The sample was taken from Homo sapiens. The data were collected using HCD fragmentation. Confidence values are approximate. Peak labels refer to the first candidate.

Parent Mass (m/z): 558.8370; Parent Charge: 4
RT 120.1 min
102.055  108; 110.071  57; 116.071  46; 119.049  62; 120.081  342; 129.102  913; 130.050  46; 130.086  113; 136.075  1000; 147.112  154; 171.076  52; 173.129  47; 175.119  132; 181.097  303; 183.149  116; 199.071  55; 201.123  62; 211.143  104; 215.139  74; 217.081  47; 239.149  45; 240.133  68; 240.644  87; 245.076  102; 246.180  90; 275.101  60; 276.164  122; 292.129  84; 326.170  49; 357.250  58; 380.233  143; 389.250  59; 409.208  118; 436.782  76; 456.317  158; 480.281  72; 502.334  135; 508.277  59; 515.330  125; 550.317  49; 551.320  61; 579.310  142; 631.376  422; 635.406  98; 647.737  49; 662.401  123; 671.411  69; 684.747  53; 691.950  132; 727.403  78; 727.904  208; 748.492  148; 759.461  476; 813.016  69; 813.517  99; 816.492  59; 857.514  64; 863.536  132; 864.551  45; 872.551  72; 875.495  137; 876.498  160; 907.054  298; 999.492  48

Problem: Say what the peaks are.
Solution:
| m/z | ion |
|---|---|
| 102.055 | immonium E |
| 120.081 | immonium F |
| 136.075 | immonium Y |
| 275.101 | b2-NH3 |
| 292.129 | b2 |
| 380.233 | y6++ |
| 515.330 | y4 |
| 635.406 | y10++ |
| 647.737 | y16+++ |
| 662.401 | y5 |
| 691.950 | y11++ |
| 748.492 | y12++ |
| 759.461 | y6 |
| 813.016 | y13++ |
| 813.517 | y13++ isotope |
| 863.536 | y14++ |
| 872.551 | y7 |
| 907.054 | y15++ |

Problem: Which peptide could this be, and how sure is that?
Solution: YQKSTELLIRKLPFQRLV
Match probability: 0.99